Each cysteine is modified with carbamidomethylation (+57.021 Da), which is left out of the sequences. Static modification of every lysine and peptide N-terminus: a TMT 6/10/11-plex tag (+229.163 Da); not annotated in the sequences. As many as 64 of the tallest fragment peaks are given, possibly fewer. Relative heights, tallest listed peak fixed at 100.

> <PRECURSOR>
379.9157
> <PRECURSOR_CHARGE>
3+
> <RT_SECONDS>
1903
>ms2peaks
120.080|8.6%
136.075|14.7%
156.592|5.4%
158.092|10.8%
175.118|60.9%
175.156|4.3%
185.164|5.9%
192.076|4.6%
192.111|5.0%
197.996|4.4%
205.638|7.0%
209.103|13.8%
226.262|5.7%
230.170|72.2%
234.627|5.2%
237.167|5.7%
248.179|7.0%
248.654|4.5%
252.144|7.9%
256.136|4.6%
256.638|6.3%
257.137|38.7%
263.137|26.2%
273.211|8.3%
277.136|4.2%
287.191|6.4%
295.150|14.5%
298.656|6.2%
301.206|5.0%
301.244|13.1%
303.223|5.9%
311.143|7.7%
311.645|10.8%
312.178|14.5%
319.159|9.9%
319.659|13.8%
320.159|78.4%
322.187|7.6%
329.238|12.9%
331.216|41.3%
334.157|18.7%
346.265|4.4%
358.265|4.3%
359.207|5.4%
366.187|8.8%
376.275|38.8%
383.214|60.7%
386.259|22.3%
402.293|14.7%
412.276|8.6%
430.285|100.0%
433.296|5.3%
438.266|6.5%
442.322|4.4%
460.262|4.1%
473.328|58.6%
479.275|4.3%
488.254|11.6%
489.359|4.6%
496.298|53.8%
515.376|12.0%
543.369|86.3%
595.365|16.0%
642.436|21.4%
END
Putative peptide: TVLVIAHR
Confidence: confident
Close rivals: none in contention
Modifications: only the fixed ones
Molecular formula: C49[13C]4H93N14[15N]O12
Matched intensity: 55%
Cleavages seen: 7 of 7
Order not shown by the fragments: none
Peak identities: y1 +R (175.12), y2 +H (312.18), y2++ (156.59), y3 +A (383.21), y3++ (192.11), y4 +I (496.30), y4++ (248.65), y5 +V (595.37), b1 +T (331.22), b2 +V (430.29), b3 +L (543.37), b4 +V (642.44), y1-NH3 (158.09), y2-NH3 (295.15), y3-NH3 (366.19), y4-NH3 (479.28), b2-H2O (412.28), a1 (303.22), a2 (402.29), a3 (515.38), internal-AH (209.10), internal-IAH (322.19), whole tag (230.17)

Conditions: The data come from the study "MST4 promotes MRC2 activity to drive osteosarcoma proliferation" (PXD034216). The sample originates from Homo sapiens. Enzyme: trypsin. Acquired on Orbitrap Fusion with HCD.